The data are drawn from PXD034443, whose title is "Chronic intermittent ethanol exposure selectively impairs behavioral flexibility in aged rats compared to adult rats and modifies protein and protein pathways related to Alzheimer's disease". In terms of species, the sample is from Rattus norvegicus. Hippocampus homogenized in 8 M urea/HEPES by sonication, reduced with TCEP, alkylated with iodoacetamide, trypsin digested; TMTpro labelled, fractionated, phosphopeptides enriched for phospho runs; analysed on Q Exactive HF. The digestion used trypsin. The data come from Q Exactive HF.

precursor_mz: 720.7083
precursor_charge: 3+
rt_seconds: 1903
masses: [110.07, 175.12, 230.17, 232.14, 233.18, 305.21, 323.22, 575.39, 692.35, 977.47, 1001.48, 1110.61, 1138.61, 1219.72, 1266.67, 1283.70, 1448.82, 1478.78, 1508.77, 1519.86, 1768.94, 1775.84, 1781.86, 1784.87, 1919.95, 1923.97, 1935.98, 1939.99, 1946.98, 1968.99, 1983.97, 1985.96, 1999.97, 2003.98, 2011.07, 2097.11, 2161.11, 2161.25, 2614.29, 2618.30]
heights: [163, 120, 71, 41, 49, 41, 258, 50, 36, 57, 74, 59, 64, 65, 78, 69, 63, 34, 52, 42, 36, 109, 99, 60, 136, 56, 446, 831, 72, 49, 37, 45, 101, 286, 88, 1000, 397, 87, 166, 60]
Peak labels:
175.12,y1 +R
1283.70,y8
692.35,b3 +[+304.2071]-EEE
1985.96,b12
1266.67,y8-NH3
1968.99,b12-NH3
305.21,whole tag
Peptide call: [+304.2071]-EEEGQSLK[+304.2071]EEM[+15.9949]AR
How sure: 40%
Alternative assignments: anything else (60%)
Observed mass: 2159.103 Da